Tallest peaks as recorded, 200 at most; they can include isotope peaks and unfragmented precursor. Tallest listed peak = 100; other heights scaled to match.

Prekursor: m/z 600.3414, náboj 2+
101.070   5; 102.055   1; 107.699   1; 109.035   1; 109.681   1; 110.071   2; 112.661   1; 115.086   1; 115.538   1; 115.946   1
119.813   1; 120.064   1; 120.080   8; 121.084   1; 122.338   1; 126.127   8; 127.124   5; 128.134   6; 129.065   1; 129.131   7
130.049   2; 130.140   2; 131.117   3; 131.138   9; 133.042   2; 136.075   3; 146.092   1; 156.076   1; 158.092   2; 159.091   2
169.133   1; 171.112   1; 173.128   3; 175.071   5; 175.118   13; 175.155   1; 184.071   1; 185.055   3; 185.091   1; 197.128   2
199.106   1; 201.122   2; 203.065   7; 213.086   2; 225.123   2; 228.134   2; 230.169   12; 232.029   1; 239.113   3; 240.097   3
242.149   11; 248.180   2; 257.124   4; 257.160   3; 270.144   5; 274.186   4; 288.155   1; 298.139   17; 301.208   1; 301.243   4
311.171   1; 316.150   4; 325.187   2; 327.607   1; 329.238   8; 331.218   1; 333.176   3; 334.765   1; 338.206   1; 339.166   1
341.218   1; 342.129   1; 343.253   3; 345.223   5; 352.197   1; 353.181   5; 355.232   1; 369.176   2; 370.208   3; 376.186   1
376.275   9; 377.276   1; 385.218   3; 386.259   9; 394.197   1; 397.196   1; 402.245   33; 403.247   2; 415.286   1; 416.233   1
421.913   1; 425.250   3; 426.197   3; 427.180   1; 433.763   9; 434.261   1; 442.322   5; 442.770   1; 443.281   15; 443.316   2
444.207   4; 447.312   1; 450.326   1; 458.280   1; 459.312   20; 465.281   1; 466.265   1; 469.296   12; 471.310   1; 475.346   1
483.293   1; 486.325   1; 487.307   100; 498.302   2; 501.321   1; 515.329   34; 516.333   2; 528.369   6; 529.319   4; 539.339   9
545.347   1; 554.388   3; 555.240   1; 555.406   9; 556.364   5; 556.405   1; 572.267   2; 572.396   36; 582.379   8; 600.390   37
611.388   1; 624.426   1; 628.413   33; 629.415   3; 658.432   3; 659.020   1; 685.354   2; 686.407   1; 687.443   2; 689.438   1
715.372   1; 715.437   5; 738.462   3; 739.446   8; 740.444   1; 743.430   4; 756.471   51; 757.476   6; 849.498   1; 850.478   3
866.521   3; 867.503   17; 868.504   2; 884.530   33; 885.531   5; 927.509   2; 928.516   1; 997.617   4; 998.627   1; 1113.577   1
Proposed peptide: DSLQQLLGAVR
Probability correct: 0.99
Theoretical neutral mass: 1198.6670 Da | Error: +1.1 ppm | Intensity explained: 46% | Cleavages seen: 9 of 10 | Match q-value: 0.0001 | From protein: Sepiapterin reductase (SPR, A0ABI7XKL8) | Observed mass: 1198.668 Da | Order not shown by the fragments: D1-S2
Fragment matches: 101.07 -> imm. Q; 126.13 -> reporter ion; 127.12 -> reporter ion; 128.13 -> reporter ion; 129.07 -> GA internal; 129.13 -> reporter ion; 130.14 -> reporter ion; 131.14 -> reporter ion; 158.09 -> y1-NH3+; 171.11 -> LG internal; 173.13 -> SL-CO internal; 175.07 -> a2+; 175.12 -> y1+; 185.06 -> b2-H2O+; 201.12 -> SL internal; 203.07 -> b2+; 228.13 -> GAV internal; 242.15 -> LQ internal; 257.12 -> QQ internal; 257.16 -> y2-NH3+; 274.19 -> y2+; 288.16 -> a3+; 298.14 -> b3-H2O+; 316.15 -> b3+; 341.22 -> LGAV internal; 345.22 -> y3+; 355.23 -> QLL internal; 370.21 -> LQQ internal; 385.22 -> y4-NH3+; 402.25 -> y4+; 403.25 -> y4+ iso1; 426.20 -> b4-H2O+; 427.18 -> b4-NH3+; 442.77 -> y8++; 444.21 -> b4+; 483.29 -> LQQL internal; 498.30 -> y5-NH3+; 515.33 -> y5+; 516.33 -> y5+ iso1; 555.24 -> b5-NH3+; 572.27 -> b5+; 611.39 -> y6-NH3+; 628.41 -> y6+; 629.42 -> y6+ iso1; 685.35 -> b6+; 739.45 -> y7-NH3+; 740.44 -> y7-NH3+ iso1; 756.47 -> y7+; 757.48 -> y7+ iso1; 867.50 -> y8-NH3+; 868.50 -> y8-NH3+ iso1; 884.53 -> y8+; 885.53 -> y8+ iso1; 997.62 -> y9+; 998.63 -> y9+ iso1

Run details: Sample origin: Felis catus. Sample conditions: material: kidney cortex. The proteins underwent trypsin digestion. The spectra were recorded on Orbitrap Fusion Lumos.